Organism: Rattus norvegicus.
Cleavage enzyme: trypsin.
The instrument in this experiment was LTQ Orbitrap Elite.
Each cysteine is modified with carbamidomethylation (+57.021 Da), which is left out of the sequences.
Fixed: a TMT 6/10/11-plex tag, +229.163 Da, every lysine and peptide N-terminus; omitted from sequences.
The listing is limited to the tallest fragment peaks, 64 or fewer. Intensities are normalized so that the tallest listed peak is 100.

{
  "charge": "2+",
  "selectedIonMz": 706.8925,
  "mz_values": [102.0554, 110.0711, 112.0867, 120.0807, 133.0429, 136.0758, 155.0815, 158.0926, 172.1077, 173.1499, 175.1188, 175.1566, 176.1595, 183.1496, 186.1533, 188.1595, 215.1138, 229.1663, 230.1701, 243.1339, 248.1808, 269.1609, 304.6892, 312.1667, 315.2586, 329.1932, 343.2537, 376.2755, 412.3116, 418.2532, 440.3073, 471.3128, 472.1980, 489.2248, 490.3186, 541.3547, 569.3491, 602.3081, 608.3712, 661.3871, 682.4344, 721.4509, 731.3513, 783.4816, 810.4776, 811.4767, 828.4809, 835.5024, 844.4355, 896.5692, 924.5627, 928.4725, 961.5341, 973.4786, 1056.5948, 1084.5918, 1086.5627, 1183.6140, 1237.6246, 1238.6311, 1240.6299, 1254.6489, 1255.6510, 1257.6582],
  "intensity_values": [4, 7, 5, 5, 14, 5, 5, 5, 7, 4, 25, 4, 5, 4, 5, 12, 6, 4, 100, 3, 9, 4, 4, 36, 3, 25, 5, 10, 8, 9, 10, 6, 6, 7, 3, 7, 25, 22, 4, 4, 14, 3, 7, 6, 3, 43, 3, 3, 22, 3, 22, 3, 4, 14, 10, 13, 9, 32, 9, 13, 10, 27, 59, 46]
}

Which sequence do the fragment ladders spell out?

Precursor m/z = 706.8925, charge = 2+, neutral mass = 1411.770 Da.

y ladder (C-terminus first), start = water + proton (19.018):
y1 175.1188: +156.1010 = R
y3 329.1932: +154.0744 = tentatively G + P, order unknown
y4 489.2248: +160.0316 = C(+57.02)
y5 602.3081: +113.0833 = L/I
y6 731.3513: +129.0432 = E
y7 844.4355: +113.0842 = L/I
y8 973.4786: +129.0431 = E
y9 1086.5627: +113.0841 = L/I
What is left from the last y ion to MH+: 326.22 = P with the terminal +229.16

b series read N-terminus first; origin at a proton (1.007):
b2 440.3073: +439.3000 = tentatively L/I + P, after taking off the terminal +229.16, order unknown
b3 569.3491: +129.0418 = E
b4 682.4344: +113.0853 = L/I
b5 811.4767: +129.0423 = E
b6 924.5627: +113.0860 = L/I
b7 1084.5918: +160.0291 = C(+57.02)
What is left from the last b ion to MH+ less water: 310.18 = residues left unassigned

Putting the steps together: PLELELC[154.0744]R. This is not a full sequence. Mass does not tell L from I, so L stands for either.

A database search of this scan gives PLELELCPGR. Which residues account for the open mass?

154.0744 = PG (calculated 154.074)
Its calculated mass is 1411.770 Da, and the precursor gives 1411.770.

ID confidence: 99%
Peak identities: Imm-E = 102.0554, Imm-R-NH3 = 112.0867, Imm-C(cam) = 133.0429, int PG = 155.0815, y1-NH3+ = 158.0926, y1+ = 175.1188, y2-NH3+ = 215.1138, cleaved tag = 230.1701, int LE = 243.1339, y3-NH3+ = 312.1667, y3+ = 329.1932, a2+ = 412.3116, b2+ = 440.3073, y4-NH3+ = 472.1980, y4+ = 489.2248, a3+ = 541.3547, b3+ = 569.3491, y5+ = 602.3081, b4+ = 682.4344, y6+ = 731.3513, a5+ = 783.4816, b5+ = 811.4767, y7+ = 844.4355, a6+ = 896.5692, b6+ = 924.5627, y8+ = 973.4786, a7+ = 1056.5948, b7+ = 1084.5918, y9+ = 1086.5627